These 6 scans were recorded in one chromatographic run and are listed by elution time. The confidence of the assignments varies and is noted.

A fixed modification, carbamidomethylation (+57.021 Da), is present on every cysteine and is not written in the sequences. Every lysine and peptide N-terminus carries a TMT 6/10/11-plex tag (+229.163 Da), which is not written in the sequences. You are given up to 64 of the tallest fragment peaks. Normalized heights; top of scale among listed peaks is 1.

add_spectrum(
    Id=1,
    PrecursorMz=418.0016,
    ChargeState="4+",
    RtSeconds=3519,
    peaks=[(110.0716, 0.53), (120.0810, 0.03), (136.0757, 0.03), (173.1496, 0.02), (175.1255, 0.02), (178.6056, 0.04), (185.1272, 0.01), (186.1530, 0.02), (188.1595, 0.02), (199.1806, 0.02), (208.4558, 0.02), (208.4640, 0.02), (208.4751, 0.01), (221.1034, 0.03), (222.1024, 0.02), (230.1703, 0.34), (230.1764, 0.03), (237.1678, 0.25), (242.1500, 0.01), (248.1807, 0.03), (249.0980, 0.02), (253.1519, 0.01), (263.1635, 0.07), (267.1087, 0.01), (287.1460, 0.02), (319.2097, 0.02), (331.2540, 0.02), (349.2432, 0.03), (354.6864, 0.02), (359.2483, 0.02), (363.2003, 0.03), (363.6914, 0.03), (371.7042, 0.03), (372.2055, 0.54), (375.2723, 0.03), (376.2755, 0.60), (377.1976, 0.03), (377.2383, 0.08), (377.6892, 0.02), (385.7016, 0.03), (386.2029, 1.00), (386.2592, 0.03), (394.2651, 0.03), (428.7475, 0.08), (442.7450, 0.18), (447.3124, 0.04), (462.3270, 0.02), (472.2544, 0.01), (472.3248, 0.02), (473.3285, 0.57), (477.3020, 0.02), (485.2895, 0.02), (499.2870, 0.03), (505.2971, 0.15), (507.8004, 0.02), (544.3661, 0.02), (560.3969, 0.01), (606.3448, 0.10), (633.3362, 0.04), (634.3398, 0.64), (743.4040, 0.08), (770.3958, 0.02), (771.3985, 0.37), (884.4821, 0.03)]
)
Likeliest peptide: FQEHIIQAPK [99%]
Peak annotations:
| m/z | ion |
|---|---|
| 376.2755 | y_1 |
| 473.3285 | y_2 |
| 237.1678 | y_2^2 |
| 544.3661 | y_3 |
| 377.2383 | b_1 |
| 505.2971 | b_2 |
| 634.3398 | b_3 |
| 771.3985 | b_4 |
| 386.2029 | b_4^2 |
| 884.4821 | b_5 |
| 442.7450 | b_5^2 |
| 499.2870 | b_6^2 |
| 359.2483 | y_1-17 |
| 377.1976 | b_4-18^2 |
| 377.6892 | b_4-17^2 |
| 349.2432 | a_1 |
| 477.3020 | a_2 |
| 606.3448 | a_3 |
| 743.4040 | a_4 |
| 242.1500 | internal IQ |
| 249.0980 | internal EH-18 |
| 267.1087 | internal EH |
| 110.0716 | H immonium |
| 120.0810 | F immonium |
| 230.1703 | cleaved tag |

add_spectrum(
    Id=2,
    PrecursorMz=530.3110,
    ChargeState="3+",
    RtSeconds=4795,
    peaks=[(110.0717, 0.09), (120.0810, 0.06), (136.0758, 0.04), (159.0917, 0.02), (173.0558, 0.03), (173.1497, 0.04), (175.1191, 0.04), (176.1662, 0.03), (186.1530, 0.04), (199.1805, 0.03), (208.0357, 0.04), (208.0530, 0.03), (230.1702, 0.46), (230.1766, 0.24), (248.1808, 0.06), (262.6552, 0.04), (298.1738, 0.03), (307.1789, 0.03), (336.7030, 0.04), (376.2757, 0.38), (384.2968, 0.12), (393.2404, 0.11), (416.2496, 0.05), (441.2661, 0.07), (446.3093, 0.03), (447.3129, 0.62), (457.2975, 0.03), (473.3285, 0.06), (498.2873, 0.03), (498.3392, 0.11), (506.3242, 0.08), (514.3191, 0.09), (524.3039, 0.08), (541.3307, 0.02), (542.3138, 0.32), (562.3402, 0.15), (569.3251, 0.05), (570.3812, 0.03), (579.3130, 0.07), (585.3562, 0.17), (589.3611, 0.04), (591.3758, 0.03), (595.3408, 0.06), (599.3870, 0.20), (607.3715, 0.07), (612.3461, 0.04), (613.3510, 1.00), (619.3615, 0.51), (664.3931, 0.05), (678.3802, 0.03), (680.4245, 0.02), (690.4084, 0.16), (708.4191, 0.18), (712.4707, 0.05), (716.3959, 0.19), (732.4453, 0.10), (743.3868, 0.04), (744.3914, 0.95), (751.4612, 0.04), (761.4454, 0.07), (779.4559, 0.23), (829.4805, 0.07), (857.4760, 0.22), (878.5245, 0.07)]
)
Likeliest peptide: PNTAMLLGDAK [99%]
Peak annotations:
| m/z | ion |
|---|---|
| 376.2757 | y_1 |
| 447.3129 | y_2 |
| 562.3402 | y_3 |
| 619.3615 | y_4 |
| 732.4453 | y_5 |
| 524.3039 | y_8^2 |
| 441.2661 | b_2 |
| 542.3138 | b_3 |
| 613.3510 | b_4 |
| 744.3914 | b_5 |
| 857.4760 | b_6 |
| 595.3408 | b_4-18 |
| 514.3191 | a_3 |
| 585.3562 | a_4 |
| 716.3959 | a_5 |
| 829.4805 | a_6 |
| 173.0558 | internal GD |
| 230.1702 | cleaved tag |

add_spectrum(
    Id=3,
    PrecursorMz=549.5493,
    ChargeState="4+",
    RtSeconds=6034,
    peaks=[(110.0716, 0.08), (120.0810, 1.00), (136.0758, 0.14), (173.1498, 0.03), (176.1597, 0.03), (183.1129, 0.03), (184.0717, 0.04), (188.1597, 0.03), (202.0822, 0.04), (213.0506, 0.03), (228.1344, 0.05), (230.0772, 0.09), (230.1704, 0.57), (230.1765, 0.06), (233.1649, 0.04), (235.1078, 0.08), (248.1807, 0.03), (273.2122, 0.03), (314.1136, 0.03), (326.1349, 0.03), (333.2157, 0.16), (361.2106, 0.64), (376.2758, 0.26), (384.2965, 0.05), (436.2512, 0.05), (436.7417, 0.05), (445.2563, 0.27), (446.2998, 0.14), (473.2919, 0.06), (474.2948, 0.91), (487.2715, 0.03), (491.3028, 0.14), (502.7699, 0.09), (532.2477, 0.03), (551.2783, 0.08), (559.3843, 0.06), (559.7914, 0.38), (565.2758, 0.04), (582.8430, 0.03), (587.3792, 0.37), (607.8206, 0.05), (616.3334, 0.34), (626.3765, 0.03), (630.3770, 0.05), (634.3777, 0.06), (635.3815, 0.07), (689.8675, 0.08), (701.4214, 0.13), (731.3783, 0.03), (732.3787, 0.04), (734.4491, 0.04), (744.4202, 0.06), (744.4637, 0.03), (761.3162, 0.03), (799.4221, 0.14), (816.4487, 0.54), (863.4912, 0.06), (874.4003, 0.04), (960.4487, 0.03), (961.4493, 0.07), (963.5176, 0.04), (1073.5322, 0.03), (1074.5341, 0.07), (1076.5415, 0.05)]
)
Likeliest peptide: MLLNDFLNDQNRDK picked at isotope +1 [99%]
Peak annotations:
| m/z | ion |
|---|---|
| 376.2758 | y_1 |
| 491.3028 | y_2 |
| 445.2563 | y_5^2 |
| 502.7699 | y_6^2 |
| 559.7914 | y_7^2 |
| 616.3334 | y_8^2 |
| 689.8675 | y_9^2 |
| 361.2106 | b_1 |
| 474.2948 | b_2 |
| 587.3792 | b_3 |
| 701.4214 | b_4 |
| 816.4487 | b_5 |
| 963.5176 | b_6 |
| 473.2919 | y_2-18 |
| 630.3770 | y_3-17 |
| 744.4202 | y_4-17 |
| 436.2512 | y_5-18^2 |
| 436.7417 | y_5-17^2 |
| 551.2783 | y_7-17^2 |
| 607.8206 | y_8-17^2 |
| 799.4221 | b_5-17 |
| 333.2157 | a_1 |
| 446.2998 | a_2 |
| 559.3843 | a_3 |
| 202.0822 | internal ND-28 |
| 228.1344 | internal LN |
| 230.0772 | internal ND |
| 120.0810 | F immonium |
| 230.1704 | cleaved tag |

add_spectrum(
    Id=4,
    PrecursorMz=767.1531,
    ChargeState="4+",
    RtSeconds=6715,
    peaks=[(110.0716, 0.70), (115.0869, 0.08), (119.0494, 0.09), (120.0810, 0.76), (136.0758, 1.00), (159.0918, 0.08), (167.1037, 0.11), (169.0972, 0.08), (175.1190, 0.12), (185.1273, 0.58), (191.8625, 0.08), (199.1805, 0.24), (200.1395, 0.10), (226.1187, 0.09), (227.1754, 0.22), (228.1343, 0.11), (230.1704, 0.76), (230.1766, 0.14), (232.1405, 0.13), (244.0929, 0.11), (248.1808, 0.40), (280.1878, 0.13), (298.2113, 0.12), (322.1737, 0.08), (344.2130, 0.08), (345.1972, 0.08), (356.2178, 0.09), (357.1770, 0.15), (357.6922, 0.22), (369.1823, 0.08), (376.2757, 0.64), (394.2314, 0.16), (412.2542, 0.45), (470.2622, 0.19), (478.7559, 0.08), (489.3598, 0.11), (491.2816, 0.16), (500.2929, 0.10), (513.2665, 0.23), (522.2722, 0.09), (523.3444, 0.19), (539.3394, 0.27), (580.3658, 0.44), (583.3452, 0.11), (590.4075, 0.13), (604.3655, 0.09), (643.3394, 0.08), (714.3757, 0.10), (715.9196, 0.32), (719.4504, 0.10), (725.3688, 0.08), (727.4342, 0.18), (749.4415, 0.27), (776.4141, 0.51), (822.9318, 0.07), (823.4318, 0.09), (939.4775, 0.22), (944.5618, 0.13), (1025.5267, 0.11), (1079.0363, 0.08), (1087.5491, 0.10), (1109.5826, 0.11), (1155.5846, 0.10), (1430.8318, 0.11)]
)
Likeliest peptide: DRLNSAIIYDRDFSYNYFGFK picked at isotope +3 [90%]
Peak annotations:
| m/z | ion |
|---|---|
| 376.2757 | y_1 |
| 523.3444 | y_2 |
| 580.3658 | y_3 |
| 727.4342 | y_4 |
| 345.1972 | b_1 |
| 500.2929 | b_7^2 |
| 822.9318 | b_12-17^2 |
| 298.2113 | internal AII |
| 120.0810 | F immonium |
| 136.0758 | Y immonium |
| 230.1704 | cleaved tag |
| 823.4318 | b_12-17^2+i |
Another precursor seems to contribute: NFIGDYIGMEEHPELQQFVGKR, 4+, precursor 767.15. Ions: y_1 175.1190, b_2 491.2816, b_3 604.3655, b_5 776.4141, b_6 939.4775, b_8 1109.5826, y_10 1430.8318

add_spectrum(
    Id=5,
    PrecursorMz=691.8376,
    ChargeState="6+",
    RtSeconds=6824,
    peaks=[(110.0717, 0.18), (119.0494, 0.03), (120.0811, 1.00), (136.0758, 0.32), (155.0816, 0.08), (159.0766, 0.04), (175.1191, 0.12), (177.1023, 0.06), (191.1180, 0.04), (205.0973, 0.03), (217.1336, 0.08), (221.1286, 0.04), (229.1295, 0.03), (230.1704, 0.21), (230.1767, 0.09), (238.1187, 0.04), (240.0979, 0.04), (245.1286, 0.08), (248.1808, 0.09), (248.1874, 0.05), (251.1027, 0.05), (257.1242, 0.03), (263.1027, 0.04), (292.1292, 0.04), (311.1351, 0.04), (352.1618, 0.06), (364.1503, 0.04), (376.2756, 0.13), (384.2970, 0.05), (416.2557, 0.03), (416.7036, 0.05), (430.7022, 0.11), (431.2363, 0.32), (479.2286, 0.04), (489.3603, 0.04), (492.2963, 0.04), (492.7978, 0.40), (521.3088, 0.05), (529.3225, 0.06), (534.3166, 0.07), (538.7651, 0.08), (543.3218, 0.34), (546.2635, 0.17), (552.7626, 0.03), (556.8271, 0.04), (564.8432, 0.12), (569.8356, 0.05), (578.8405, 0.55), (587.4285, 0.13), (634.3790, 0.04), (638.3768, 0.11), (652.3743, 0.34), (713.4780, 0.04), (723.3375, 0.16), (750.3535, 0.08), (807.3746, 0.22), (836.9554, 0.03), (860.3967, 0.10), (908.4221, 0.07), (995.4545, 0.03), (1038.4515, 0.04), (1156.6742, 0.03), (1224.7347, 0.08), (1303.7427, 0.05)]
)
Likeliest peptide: KPGAGDTAFPGTGGFSATFDYQQAFGNSTGGFDGQAR picked at isotope +2 [75%] / KPGAGDTAFPGTGGFSATFDYQQAFGN[+0.9840]STGGFDGQAR picked at isotope +1 [10%]
Peak annotations for the leading candidate:
| m/z | ion |
|---|---|
| 175.1191 | y_1 |
| 431.2363 | y_4 |
| 546.2635 | y_5 |
| 750.3535 | y_7 |
| 807.3746 | y_8 |
| 908.4221 | y_9 |
| 995.4545 | y_10 |
| 587.4285 | b_1 |
| 492.7978 | b_6^2 |
| 543.3218 | b_7^2 |
| 1156.6742 | b_8 |
| 578.8405 | b_8^2 |
| 1303.7427 | b_9 |
| 652.3743 | b_9^2 |
| 836.9554 | b_14^2 |
| 229.1295 | y_2-17 |
| 534.3166 | b_7-18^2 |
| 569.8356 | b_8-18^2 |
| 155.0816 | internal PG |
| 159.0766 | internal GT |
| 177.1023 | internal GF-28 |
| 205.0973 | internal GF |
| 217.1336 | internal FP-28 |
| 245.1286 | internal FP |
| 257.1242 | internal QQ |
| 263.1027 | internal FD |
| 292.1292 | internal YQ |
| 364.1503 | internal TFD |
| 120.0811 | F immonium |
| 136.0758 | Y immonium |
| 230.1704 | cleaved tag |

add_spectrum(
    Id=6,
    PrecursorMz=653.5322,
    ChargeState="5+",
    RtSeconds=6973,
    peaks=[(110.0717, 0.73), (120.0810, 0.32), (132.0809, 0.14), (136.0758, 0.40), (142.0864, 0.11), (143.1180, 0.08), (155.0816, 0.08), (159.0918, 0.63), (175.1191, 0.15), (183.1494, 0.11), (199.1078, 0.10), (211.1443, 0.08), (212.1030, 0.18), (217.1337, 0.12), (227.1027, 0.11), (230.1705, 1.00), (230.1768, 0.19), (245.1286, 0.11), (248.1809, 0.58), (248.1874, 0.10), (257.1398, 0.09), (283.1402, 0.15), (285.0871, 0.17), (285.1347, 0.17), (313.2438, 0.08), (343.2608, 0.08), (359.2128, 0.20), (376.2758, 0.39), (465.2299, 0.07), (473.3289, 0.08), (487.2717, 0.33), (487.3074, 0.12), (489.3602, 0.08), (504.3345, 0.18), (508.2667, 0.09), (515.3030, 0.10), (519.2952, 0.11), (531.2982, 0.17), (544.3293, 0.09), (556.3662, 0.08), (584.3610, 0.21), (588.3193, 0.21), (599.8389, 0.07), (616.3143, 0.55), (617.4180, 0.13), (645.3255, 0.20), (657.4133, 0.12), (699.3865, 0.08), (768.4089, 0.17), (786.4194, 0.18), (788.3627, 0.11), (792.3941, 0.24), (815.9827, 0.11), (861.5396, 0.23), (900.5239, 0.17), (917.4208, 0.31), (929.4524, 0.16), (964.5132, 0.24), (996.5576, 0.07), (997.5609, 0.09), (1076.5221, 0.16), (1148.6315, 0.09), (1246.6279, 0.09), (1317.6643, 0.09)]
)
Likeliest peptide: EQEWDPEKPNAYAGIFHFHFWR picked at isotope +1 [98%]
Peak annotations:
| m/z | ion |
|---|---|
| 175.1191 | y_1 |
| 508.2667 | y_3 |
| 645.3255 | y_4 |
| 792.3941 | y_5 |
| 929.4524 | y_6 |
| 465.2299 | y_6^2 |
| 1076.5221 | y_7 |
| 1246.6279 | y_9 |
| 1317.6643 | y_10 |
| 359.2128 | b_1 |
| 487.2717 | b_2 |
| 616.3143 | b_3 |
| 917.4208 | b_5 |
| 588.3193 | a_3 |
| 199.1078 | internal PE-28 |
| 212.1030 | internal PN |
| 227.1027 | internal PE |
| 257.1398 | internal FH-28 |
| 283.1402 | internal PNA |
| 285.1347 | internal FH |
| 487.3074 | internal EK |
| 584.3610 | internal PEK |
| 699.3865 | internal DPEK |
| 110.0717 | H immonium |
| 120.0810 | F immonium |
| 136.0758 | Y immonium |
| 159.0918 | W immonium |
| 230.1705 | cleaved tag |

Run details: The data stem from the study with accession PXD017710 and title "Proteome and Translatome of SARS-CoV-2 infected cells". Species sampled: Homo sapiens. Sample details: run type: fraction series; material: cells; fraction: 6. Proteins were subjected to digestion with trypsin. Instrument: Q Exactive HF (fragmentation by HCD).